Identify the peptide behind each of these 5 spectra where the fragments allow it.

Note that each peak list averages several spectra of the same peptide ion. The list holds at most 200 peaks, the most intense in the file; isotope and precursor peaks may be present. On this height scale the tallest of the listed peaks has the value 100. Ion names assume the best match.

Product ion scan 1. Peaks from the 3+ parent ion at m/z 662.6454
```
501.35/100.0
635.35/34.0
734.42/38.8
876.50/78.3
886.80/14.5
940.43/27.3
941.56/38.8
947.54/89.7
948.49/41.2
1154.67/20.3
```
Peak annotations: 501.35 = y4; 947.54 = b10; 876.50 = b9; 948.49 = b10+i; 941.56 = y8-H3PO4; 734.42 = b7; 635.35 = b6; 940.43 = y7; 1154.67 = y11-H3PO4; 886.80 = y16^2
Candidate sequences:
#1 (ac)-ATGPEHVAAAVEET(ph)PEKK, probability 90%
Modifications: acetylation on the N-terminus and phosphorylation on T14 | Calculated monoisotopic mass: 1984.9143 Da

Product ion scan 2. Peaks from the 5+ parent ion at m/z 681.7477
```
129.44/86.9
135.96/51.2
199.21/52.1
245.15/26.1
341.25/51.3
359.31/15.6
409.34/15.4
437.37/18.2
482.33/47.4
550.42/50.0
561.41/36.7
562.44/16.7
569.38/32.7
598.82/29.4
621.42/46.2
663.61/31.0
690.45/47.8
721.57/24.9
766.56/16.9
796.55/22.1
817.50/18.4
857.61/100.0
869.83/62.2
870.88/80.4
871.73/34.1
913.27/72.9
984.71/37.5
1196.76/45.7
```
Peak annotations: 870.88 = y23^3; 913.27 = y16^2; 869.83 = y15^2; 550.42 = b5 or y9^2; 690.45 = b7-H2O; 621.42 = b6; 1196.76 = y10; 984.71 = y8; 561.41 = y4; 663.61 = y11^2; 598.82 = y10^2 or b12^2; 562.44 = y4+i
Candidate sequences:
#1 AHPPFASSPSSMFVHSLALDEPDKPVVLSWR, probability 90%
Modifications: none | Calculated monoisotopic mass: 3403.7023 Da

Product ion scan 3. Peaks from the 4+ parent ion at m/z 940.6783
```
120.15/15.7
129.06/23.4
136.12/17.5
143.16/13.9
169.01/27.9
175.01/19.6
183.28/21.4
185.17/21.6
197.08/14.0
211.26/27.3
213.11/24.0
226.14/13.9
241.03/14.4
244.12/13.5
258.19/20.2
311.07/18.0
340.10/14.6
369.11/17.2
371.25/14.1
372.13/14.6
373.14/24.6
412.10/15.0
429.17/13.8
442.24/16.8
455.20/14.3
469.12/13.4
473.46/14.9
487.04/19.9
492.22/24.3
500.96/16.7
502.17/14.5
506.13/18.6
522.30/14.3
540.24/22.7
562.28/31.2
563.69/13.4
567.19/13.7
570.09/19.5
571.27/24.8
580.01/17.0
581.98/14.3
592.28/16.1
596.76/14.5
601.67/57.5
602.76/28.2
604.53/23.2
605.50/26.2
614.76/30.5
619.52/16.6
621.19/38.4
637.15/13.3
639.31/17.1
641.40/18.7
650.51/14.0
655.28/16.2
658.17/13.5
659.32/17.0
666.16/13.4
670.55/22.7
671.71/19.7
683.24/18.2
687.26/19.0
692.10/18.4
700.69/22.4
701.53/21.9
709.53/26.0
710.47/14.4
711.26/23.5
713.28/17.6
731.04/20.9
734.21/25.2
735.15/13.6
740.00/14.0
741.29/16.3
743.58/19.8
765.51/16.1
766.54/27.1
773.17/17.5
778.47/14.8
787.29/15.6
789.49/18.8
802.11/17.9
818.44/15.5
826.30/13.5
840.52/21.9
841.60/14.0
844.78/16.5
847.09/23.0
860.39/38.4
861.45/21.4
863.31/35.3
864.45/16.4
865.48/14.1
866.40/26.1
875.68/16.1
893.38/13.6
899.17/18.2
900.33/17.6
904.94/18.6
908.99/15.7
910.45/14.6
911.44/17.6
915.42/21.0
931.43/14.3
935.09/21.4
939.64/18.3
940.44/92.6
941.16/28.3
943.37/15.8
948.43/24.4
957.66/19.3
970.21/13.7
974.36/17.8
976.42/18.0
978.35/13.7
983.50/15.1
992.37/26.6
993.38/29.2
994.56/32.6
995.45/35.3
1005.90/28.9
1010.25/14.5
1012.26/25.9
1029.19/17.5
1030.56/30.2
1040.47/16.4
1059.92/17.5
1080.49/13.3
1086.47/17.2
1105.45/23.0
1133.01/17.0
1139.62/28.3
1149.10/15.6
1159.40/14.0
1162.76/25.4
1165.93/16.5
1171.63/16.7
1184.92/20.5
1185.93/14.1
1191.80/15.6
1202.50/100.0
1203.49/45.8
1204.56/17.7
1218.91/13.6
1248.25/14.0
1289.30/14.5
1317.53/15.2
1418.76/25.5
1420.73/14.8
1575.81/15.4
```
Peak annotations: 1202.50 = y10; 601.67 = y10^2; 1203.49 = y10+i; 621.19 = y5; 863.31 = y7; 992.37 = y8; 734.21 = y6; 492.22 = y4; 711.26 = b6; 129.06 = y1-H2O; 1105.45 = y9; 915.42 = b17^2; 974.36 = y8-H2O; 911.44 = b8; 1029.19 = b19^2; 659.32 = b12^2; 1171.63 = y20^2; 864.45 = y7+i; 1317.53 = b12; 1159.40 = b10; 893.38 = b8-H2O; 735.15 = y6+i
Candidate sequences:
#1 ETTLEHEATM(ox)SATPVNTQVQDQ(deam)EPLEEIEDTEK, probability 30%
#2 ETTLEHEATM(ox)SATPVNTQVQ(deam)DQEPLEEIEDTEK, probability 25%
#3 ETTLEHEATM(ox)SATPVNTQ(deam)VQDQEPLEEIEDTEK, probability 25%
#4 ETTLEHEATM(ox)SATPVN(deam)TQVQDQEPLEEIEDTEK, probability 15%
The fragments leave the site open.

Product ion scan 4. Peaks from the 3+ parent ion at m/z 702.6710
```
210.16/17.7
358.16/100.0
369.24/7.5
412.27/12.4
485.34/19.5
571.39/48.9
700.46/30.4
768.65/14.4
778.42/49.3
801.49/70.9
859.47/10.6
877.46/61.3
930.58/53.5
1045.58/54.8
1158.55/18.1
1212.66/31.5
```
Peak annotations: 358.16 = b3; 801.49 = y7; 877.46 = b8-H2O; 930.58 = y8; 778.42 = b7-H2O; 571.39 = y5; 700.46 = y6; 1158.55 = b11-H2O; 768.65 = b14^2
Candidate sequences:
#1 EVEEN(deam)GHVPALETEAQPQK, probability 90%
Modifications: deamidation on N5 | Calculated monoisotopic mass: 2104.9913 Da

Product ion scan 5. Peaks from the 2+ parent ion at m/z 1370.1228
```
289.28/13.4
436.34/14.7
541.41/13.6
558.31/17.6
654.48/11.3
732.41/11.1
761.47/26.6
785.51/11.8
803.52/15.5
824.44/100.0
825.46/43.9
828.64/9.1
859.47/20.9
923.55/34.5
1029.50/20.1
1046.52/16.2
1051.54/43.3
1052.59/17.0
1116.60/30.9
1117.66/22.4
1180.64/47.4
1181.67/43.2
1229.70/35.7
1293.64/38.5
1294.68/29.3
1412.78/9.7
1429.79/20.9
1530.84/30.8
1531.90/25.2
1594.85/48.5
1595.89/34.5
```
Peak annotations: 824.44 = y7; 1594.85 = y14; 1180.64 = y10; 825.46 = y7+i; 1051.54 = y9; 1181.67 = y10+i; 1293.64 = y11; 923.55 = y8; 1595.89 = y14+i; 1294.68 = y11+i; 1429.79 = b14-NH3; 1029.50 = b10-NH3; 558.31 = b6; 1052.59 = y9+i; 1046.52 = b10; 803.52 = b8; 436.34 = y3; 541.41 = b6-NH3; 289.28 = y2; 785.51 = b8-H2O
Candidate sequences:
#1 ASGVDQMNNEVTSLLEQVGMAEM(ox)NR, probability 70%
#2 ASGVDQMNNEVTSLLEQVGM(ox)AEMNR, probability 20%
The fragments leave the site open.

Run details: Origin (species): Zea mays. Precursors were fragmented using HCD. MS2 resolution: low (0.5 m/z tolerance).